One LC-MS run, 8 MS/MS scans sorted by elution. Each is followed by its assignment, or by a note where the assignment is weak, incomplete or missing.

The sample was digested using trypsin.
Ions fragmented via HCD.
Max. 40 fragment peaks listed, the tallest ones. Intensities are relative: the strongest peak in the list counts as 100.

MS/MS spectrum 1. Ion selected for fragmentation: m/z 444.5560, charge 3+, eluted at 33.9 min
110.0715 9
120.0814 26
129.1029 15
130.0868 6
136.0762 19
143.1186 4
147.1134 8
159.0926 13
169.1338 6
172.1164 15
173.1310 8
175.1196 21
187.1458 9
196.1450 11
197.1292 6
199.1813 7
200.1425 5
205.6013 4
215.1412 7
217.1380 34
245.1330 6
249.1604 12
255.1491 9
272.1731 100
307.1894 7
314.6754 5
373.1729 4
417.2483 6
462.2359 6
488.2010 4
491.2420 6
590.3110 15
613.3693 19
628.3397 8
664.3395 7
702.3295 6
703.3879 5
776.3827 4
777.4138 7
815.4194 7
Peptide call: HYHGPFELFGK, 0.60 or another sequence or form, 0.40
Precursor neutral mass: 1330.646 Da
Fragment ions: imm H (110.0715); imm F (120.0814); y1-H2O (129.1029); y1-NH3 (130.0868); imm Y (136.0762); y1 (147.1134); b8^2 (491.2420)

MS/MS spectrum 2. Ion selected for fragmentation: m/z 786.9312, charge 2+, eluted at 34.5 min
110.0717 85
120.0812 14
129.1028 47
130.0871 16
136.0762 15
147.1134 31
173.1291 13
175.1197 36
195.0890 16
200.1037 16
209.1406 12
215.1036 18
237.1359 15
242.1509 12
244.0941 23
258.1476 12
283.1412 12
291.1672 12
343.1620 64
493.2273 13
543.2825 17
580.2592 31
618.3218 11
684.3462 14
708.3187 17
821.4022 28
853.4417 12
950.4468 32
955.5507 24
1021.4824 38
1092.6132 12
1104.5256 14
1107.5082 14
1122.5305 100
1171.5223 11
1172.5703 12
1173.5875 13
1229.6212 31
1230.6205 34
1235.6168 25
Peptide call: FPHVHPAAIDLVEK, 0.90
Mass error: +1.2 ppm | Precursor neutral mass: 1571.848 Da
Fragment ions: imm H (110.0717); imm F (120.0812); y1-H2O (129.1028); y1-NH3 (130.0871); y1 (147.1134); y2-H2O (258.1476); b10^2 (543.2825); b5 (618.3218); y9 (955.5507); y10 (1092.6132)

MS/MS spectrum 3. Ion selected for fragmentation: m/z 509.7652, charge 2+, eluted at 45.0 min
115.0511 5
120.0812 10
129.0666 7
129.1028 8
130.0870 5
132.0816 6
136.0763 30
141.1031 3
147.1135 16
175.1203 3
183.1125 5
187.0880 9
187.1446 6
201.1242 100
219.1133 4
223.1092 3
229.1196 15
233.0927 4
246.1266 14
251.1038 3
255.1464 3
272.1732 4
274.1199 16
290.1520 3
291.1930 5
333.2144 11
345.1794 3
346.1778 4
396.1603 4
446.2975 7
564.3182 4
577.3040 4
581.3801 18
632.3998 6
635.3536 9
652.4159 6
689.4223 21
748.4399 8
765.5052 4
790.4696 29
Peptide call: GAEAIADMLK, 0.90
Mass error: -0.6 ppm | Precursor neutral mass: 1017.516 Da
Fragment ions: b2 (129.0666); y1-H2O (129.1028); y1-NH3 (130.0870); y1 (147.1135); y5 (577.3040)
Probably mixed in: DLTGSVLSVK (2+, m/z 509.79): b2 (229.1196); y3 (333.2144); y4 (446.2975); y6 (632.3998); y7 (689.4223); y8 (790.4696)

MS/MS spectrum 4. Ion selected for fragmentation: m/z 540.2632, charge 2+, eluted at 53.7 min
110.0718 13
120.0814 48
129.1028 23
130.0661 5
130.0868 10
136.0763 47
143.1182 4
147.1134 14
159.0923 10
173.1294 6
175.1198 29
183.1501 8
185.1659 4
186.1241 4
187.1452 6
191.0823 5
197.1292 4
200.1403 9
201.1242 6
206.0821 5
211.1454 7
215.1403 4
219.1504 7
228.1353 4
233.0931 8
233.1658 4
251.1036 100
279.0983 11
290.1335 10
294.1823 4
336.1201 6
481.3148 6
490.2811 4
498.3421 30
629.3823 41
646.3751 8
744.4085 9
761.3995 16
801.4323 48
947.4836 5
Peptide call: DYGDMPLLR, 0.99
Mass error: +0.1 ppm | Precursor neutral mass: 1078.512 Da
Fragment ions: imm Y (136.0763); y1 (175.1198); int. PL-CO (183.1501); int. PL (211.1454); a2 (251.1036); b2 (279.0983); b3 (336.1201); y4-NH3 (481.3148); y4 (498.3421); y5 (629.3823); y6 (744.4085); y7 (801.4323)

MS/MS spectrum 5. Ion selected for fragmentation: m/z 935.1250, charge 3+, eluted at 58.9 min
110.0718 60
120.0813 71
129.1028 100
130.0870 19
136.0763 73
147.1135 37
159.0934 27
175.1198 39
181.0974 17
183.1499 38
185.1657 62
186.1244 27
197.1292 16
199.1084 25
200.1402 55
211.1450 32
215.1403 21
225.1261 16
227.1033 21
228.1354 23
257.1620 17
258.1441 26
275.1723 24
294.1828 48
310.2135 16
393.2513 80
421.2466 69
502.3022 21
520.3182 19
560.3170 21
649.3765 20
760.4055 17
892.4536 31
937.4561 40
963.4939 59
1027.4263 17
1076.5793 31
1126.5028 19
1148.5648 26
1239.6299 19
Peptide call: EPLVVGKPSTFM(ox)M(ox)DYLANEFNIQK, 0.90
Mass error: -2.7 ppm | Precursor neutral mass: 2802.353 Da
Fragment ions: imm F (120.0813); y1-H2O (129.1028); y1-NH3 (130.0870); imm Y (136.0763); y1 (147.1135); int. PL-CO (183.1499); int. GK (186.1244); a2 (199.1084); int. NI-CO (200.1402); int. PL (211.1450); b2 (227.1033); int. NI (228.1354); y2-H2O (257.1620); y2-NH3 (258.1441); y2 (275.1723); int. PLV (310.2135); b4-H2O (421.2466); y4 (502.3022); b5-H2O (520.3182); y5 (649.3765); y6-H2O (760.4055); y7 (892.4536); y8 (963.4939); y9 (1076.5793); y10 (1239.6299)

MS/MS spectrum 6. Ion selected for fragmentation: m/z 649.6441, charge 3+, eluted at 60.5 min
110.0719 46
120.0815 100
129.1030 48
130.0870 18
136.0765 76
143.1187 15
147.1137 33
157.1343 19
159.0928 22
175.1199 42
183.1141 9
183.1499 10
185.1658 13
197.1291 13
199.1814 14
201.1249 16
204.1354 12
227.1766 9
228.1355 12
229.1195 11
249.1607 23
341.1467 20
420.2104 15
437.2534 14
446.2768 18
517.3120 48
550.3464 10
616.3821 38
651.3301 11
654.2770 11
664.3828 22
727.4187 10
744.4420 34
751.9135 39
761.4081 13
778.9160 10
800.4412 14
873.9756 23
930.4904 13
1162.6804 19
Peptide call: LLINYGFVDEENSYDR, 0.60 or another sequence or form, 0.40
Precursor neutral mass: 1945.910 Da
Fragment ions: imm F (120.0815); imm Y (136.0765); y1 (175.1199); a2 (199.1814); b2 (227.1766); y5 (654.2770)

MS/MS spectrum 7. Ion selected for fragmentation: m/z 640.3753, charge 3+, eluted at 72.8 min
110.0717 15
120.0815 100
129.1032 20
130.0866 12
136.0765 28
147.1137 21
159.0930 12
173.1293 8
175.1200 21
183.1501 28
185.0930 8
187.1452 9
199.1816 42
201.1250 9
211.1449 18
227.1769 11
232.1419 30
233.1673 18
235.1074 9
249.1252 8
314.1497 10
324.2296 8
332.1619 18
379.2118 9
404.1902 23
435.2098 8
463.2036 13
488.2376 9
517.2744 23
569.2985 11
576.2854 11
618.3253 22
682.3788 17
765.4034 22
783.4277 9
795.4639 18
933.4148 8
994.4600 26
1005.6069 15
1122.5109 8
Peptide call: LPTVTTSTIPILLSTYAK, 0.90
Mass error: +0.7 ppm | Precursor neutral mass: 1918.104 Da
Fragment ions: y1-H2O (129.1032); y1-NH3 (130.0866); imm Y (136.0765); y1 (147.1137); a2 (183.1501); y2-NH3 (201.1250); b2 (211.1449); int. IPI (324.2296); y5 (569.2985); y6 (682.3788); b8-H2O (783.4277); y7 (795.4639); y9 (1005.6069)

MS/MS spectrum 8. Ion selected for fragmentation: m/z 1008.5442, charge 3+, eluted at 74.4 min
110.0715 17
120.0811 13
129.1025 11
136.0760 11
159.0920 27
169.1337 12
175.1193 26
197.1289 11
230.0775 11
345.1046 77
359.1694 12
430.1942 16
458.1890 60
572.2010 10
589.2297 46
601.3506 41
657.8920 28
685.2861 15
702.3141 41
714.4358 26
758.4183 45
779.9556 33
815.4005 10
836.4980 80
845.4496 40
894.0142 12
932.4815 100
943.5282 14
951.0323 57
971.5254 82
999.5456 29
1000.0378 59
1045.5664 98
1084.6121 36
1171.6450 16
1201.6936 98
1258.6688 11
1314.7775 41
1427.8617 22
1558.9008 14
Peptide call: VPVLVHDDKPVSESLVILEYIDETWK, 0.50 or another sequence or form, 0.50
Precursor neutral mass: 3022.611 Da
Fragment ions: imm H (110.0715); y1-H2O (129.1025); imm Y (136.0760); imm W (159.0920); a2 (169.1337); b2 (197.1289)